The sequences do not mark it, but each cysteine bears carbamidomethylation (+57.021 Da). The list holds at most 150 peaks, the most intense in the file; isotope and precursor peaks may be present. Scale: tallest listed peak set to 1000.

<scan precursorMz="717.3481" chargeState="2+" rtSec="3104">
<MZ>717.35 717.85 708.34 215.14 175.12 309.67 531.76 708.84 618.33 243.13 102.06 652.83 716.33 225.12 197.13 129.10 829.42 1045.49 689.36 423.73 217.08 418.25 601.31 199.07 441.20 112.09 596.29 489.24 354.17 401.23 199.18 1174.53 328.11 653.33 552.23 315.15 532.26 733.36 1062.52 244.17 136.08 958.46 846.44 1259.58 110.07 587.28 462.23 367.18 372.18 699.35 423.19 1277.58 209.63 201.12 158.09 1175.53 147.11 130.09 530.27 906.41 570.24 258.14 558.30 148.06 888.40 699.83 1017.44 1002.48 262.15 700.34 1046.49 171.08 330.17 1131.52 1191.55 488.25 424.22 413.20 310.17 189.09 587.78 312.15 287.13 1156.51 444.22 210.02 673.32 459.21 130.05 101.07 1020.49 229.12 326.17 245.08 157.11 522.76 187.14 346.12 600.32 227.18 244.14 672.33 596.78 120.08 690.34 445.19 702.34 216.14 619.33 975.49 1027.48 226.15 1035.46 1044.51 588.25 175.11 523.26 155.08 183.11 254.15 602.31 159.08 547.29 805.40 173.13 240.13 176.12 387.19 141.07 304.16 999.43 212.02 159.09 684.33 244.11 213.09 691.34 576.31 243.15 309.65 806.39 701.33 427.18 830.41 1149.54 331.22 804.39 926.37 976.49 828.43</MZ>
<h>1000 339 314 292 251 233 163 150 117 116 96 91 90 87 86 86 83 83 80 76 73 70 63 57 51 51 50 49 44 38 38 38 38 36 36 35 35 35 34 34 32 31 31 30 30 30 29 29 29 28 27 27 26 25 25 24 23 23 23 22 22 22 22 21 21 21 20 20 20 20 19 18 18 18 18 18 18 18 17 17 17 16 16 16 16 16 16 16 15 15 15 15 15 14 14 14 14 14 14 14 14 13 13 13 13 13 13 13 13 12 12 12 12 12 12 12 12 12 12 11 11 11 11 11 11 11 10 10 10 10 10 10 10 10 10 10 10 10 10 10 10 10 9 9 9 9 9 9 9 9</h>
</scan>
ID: ELESELDAESRR, probability 99%
Chemical formula: C57H96N18O25
Calculated mass: 1432.6794 Da
Share of listed intensity explained: 72%
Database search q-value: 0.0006
Observed mass: 1432.682 Da
Order taken from the database: none
Assigned peaks: 175.12 y1; 331.22 y2; 418.25 y3; 547.29 y4; 618.33 y5; 733.36 y6; 367.18 y6++; 846.44 y7; 423.73 y7++; 975.49 y8; 488.25 y8++; 1062.52 y9; 531.76 y9++; 1191.55 y10; 596.29 y10++; 652.83 y11++; 243.13 b2; 372.18 b3; 459.21 b4; 588.25 b5; 1259.58 b11; 157.11 y1-H2O; 158.09 y1-NH3; 401.23 y3-NH3; 530.27 y4-NH3; 600.32 y5-H2O; 601.31 y5-NH3; 828.43 y7-H2O; 829.42 y7-NH3; 958.46 y8-NH3; 1044.51 y9-H2O; 1045.49 y9-NH3; 522.76 y9-H2O++; 1174.53 y10-NH3; 587.28 y10-H2O++; 225.12 b2-H2O; 354.17 b3-H2O; 441.20 b4-H2O; 570.24 b5-H2O; 102.06 a1; 215.14 a2; 708.34 precursor-H2O++; 717.35 precursor++; 189.09 int. ES-CO; 199.07 int. ES-H2O; 201.12 int. LD-CO; 217.08 int. ES; 229.12 int. LD; 244.14 int. SR; 312.15 int. LES-H2O; 328.11 int. ESE-H2O; 330.17 int. LES; 346.12 int. ESE; 444.22 int. AESR; 445.19 int. SELD; 112.09 R-NH3 immonium; 176.12 y1 M+1; 216.14 a2 M+1; 424.22 y7++ M+1; 523.26 y9-H2O++ M+1; 532.26 y9++ M+1; 587.78 y10-H2O++ M+1; 596.78 y10++ M+1; 602.31 y5-NH3 M+1; 619.33 y5 M+1; 653.33 y11++ M+1; 708.84 precursor-H2O++ M+1; 717.85 precursor++ M+1; 830.41 y7-NH3 M+1; 976.49 y8 M+1; 1046.49 y9-NH3 M+1; 1175.53 y10-NH3 M+1

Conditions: Conditions of this sample: organism: Pleuromamma xiphias; material: whole body (single copepod); setting: open ocean, subtropical Atlantic, plankton tow. Protease: trypsin. Setup: Q Exactive, HCD.